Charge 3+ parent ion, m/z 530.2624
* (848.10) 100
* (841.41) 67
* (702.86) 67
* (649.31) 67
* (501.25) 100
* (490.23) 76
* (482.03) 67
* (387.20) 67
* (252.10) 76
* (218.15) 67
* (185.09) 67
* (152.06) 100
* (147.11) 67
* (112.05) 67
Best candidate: SPVNHNVDHEEIAK
Confidence: 90%
Competing matches: none close
Modified residues: none; Formula: C67H105N21O24; Calculated mass: 1587.7641 Da; Error: +0.8 ppm; Share of listed intensity explained: 41%; Cleavages seen: 5 of 13; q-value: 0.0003; Source protein: Ubiquinone biosynthesis O-methyltransferase (ubiG, Q8XE29); Organism: Escherichia coli
Marked peaks: 185.09 b2, 218.15 y2, 501.25 y13 3+, 649.31 b6, 702.86 y12 2+, 841.41 y7

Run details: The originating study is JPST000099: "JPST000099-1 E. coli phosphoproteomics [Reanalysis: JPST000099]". In terms of species, the sample is from Escherichia coli. The sample: extract: phosphopeptide enrichment. Cleaved with trypsin. Recorded on TripleTOF 5600.